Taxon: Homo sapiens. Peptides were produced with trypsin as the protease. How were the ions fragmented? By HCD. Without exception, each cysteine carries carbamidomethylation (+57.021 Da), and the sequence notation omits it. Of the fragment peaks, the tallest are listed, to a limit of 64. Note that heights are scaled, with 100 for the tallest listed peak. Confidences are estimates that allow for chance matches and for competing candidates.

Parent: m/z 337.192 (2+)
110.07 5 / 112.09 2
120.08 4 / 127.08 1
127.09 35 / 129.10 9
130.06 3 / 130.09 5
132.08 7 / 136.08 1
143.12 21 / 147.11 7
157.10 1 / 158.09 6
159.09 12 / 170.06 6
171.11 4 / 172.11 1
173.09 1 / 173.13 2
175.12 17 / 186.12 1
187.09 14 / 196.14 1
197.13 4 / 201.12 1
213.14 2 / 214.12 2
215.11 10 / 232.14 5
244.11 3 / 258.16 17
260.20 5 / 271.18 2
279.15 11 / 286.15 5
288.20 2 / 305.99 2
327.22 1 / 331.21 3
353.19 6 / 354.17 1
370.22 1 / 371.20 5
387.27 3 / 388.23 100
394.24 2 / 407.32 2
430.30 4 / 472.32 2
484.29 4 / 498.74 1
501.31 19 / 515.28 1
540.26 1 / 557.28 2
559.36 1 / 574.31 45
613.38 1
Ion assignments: 175.12 (y1+ +R), 232.14 (y2+ +G), 331.21 (y3+ +V), 388.23 (y4+ +G), 574.31 (y5+ +W), 286.15 (b2+ +VW), 158.09 (y1-NH3+), 215.11 (y2-NH3+), 371.20 (y4-NH3+), 557.28 (y5-NH3+), 279.15 (y5-NH3++), 258.16 (a2+), 129.10 (GV-CO internal), 157.10 (GV internal), 214.12 (GVG internal), 244.11 (WG internal), 112.09 (imm(R-NH3)), 159.09 (imm(W))
Rank 1: VWGVGR
ID confidence: 99%
Modified residues: none
Explained intensity: 58%
Cleavages seen: 5 of 5
Observed mass: 672.369 Da
Order not fixed by the main ion series: none